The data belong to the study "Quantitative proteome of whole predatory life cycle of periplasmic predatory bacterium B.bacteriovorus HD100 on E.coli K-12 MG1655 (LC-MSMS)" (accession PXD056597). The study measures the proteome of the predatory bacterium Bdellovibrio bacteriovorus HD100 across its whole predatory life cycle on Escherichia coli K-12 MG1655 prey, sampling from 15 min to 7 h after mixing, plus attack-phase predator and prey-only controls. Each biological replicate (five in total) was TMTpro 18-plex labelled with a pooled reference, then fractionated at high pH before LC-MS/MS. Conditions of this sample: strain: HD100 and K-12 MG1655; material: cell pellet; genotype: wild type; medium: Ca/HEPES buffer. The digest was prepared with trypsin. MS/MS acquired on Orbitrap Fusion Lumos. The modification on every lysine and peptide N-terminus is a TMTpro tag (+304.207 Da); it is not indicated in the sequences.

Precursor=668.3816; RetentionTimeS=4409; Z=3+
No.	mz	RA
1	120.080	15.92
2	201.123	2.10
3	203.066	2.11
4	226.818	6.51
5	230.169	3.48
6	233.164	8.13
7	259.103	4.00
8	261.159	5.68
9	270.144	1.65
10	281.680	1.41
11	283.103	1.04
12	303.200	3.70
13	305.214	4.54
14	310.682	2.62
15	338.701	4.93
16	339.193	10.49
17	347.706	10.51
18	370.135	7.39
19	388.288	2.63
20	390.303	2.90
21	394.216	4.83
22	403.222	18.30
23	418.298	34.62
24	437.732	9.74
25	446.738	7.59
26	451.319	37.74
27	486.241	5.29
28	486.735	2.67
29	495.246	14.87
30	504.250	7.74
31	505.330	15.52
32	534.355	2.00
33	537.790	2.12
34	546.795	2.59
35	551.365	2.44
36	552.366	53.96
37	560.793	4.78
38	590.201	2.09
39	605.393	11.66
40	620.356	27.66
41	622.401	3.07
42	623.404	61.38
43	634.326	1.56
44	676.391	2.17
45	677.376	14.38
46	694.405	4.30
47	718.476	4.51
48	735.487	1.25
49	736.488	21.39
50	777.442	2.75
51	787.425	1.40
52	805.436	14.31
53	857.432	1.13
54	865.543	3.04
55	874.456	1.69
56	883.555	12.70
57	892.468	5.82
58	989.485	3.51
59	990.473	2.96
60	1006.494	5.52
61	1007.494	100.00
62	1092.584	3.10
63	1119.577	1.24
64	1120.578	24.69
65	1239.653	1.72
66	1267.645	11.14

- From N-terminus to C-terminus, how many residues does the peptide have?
  13 residues.

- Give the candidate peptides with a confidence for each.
  ISDGQSDIFIATK (confident)

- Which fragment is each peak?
  b7 1007.494; y3 623.404; y2 552.366; y1 451.319; b1 418.298; b3 620.356; b8 1120.578; y4 736.488; imm(F) 120.080; b2 505.330; b4 677.376; b5 805.436; y5 883.555; y3-H2O 605.393; b9 1267.645; int IF-CO 233.164; b6 892.468; int IF 261.159; cleaved tag 305.214; y4-H2O 718.476; y3-H2O++ 303.200; b7-H2O 989.485; a8 1092.584; y5-H2O 865.543; b7-NH3 990.473; a1 390.303; a5 777.442; int SD 203.066; y2-H2O 534.355; a9 1239.653; b6-H2O 874.456; b5-H2O 787.425

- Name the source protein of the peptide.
  DNA gyrase subunit A (gyrA, Q6MRR7), residues 654 to 666.

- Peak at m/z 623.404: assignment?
  At m/z 623.404 the ion is y3, which denotes the last 3 residues (ATK), charge 1+.